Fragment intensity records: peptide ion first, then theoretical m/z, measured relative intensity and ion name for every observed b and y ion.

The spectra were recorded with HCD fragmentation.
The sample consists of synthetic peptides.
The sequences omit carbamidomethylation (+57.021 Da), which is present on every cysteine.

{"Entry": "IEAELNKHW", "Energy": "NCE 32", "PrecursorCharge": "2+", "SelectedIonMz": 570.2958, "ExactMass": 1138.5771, "data": [[205.10,20,"y1"],[243.13,94,"b2"],[314.17,25,"b3"],[342.16,62,"y2"],[349.19,4,"y5^2"],[413.71,7,"y6^2"],[443.21,11,"b4"],[449.23,39,"y7^2"],[468.25,5,"b8^2"],[470.25,12,"y3"],[513.75,32,"y8^2"],[556.30,9,"b5"],[584.29,24,"y4"],[697.38,31,"y5"],[826.42,22,"y6"],[897.46,100,"y7"],[1026.50,34,"y8"]]}

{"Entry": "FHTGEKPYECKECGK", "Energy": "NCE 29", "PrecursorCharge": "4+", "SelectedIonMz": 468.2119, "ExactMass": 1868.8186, "data": [[147.11,9,"y1"],[204.13,8,"y2"],[285.13,79,"b2"],[364.16,15,"y3"],[386.18,10,"b3"],[390.84,60,"y9^3"],[391.17,65,"y6^2"],[399.20,3,"b7^2"],[433.53,4,"y10^3"],[443.20,4,"b4"],[455.69,6,"y7^2"],[459.88,1,"b11^3"],[480.73,1,"b8^2"],[493.21,18,"y4"],[495.56,14,"y12^3"],[502.89,3,"b12^3"],[529.24,91,"y13^3"],[537.22,29,"y8^2"],[545.25,6,"b9^2"],[572.25,19,"b5"],[574.92,33,"y14^3"],[575.24,36,"b14^3"],[585.75,100,"y9^2"],[621.30,10,"y5"],[625.27,3,"b10^2"],[649.80,10,"y10^2"],[700.34,6,"b6"],[714.32,4,"y11^2"],[742.83,10,"y12^2"],[781.33,9,"y6"],[793.35,3,"y13^2"],[910.38,9,"y7"],[1073.44,4,"y8"],[1170.49,5,"y9"]]}

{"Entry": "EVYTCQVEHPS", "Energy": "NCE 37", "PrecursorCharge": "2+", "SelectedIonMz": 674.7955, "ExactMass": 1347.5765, "data": [[203.10,100,"y2"],[229.12,64,"b2"],[340.16,61,"y3"],[392.18,5,"b3"],[428.68,7,"y7^2"],[469.20,31,"y4"],[479.21,3,"y8^2"],[493.23,4,"b4"],[568.27,32,"y5"],[696.33,23,"y6"],[781.32,7,"b6"],[856.36,49,"y7"],[957.41,47,"y8"],[1120.47,20,"y9"]]}

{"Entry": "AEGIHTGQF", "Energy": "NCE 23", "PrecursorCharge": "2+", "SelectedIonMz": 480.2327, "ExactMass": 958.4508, "data": [[166.09,52,"y1"],[201.09,59,"b2"],[258.11,5,"b3"],[294.14,2,"y2"],[371.19,3,"b4"],[380.19,3,"y7^2"],[397.69,14,"b8^2"],[444.71,7,"y8^2"],[452.21,5,"y4"],[508.25,9,"b5"],[589.27,10,"y5"],[609.30,3,"b6"],[666.32,6,"b7"],[702.36,3,"y6"],[759.38,100,"y7"],[794.38,71,"b8"],[888.42,7,"y8"]]}

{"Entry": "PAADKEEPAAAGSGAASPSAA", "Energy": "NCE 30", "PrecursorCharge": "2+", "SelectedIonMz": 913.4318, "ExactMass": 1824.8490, "data": [[161.09,3,"y2"],[169.10,4,"b2"],[240.13,8,"b3"],[248.12,9,"y3"],[345.18,100,"y4"],[355.16,3,"b4"],[432.21,27,"y5"],[483.26,2,"b5"],[503.25,3,"y6"],[526.26,3,"b11^2"],[554.77,3,"b12^2"],[574.28,3,"y7"],[598.28,2,"b13^2"],[626.79,8,"b14^2"],[631.30,3,"y8"],[662.31,15,"b15^2"],[697.83,10,"b16^2"],[741.34,18,"b7"],[775.36,5,"y10"],[833.39,3,"b19^2"],[838.39,2,"b8"],[846.40,3,"y11"],[909.43,4,"b9"],[980.47,12,"b10"],[1051.51,16,"b11"],[1108.53,3,"b12"],[1195.56,4,"b13"],[1252.58,3,"b14"],[1323.62,11,"b15"],[1394.65,16,"b16"],[1481.69,28,"b17"]]}

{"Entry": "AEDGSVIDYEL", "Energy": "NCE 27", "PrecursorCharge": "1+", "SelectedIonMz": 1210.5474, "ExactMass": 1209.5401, "data": [[201.09,11,"b2"],[316.11,14,"b3"],[373.14,26,"b4"],[424.21,9,"y3"],[460.17,37,"b5"],[559.24,100,"b6"],[652.32,25,"y5"],[672.32,59,"b7"],[787.35,77,"b8"],[950.41,46,"b9"],[1079.45,39,"b10"]]}

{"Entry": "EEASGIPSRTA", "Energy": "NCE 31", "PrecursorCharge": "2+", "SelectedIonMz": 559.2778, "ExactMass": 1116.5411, "data": [[259.09,11,"b2"],[266.15,3,"y5^2"],[330.13,3,"b3"],[434.24,2,"y4"],[474.18,2,"b5"],[531.29,100,"y5"],[644.37,5,"y6"],[701.39,19,"y7"],[788.43,21,"y8"],[859.46,23,"y9"]]}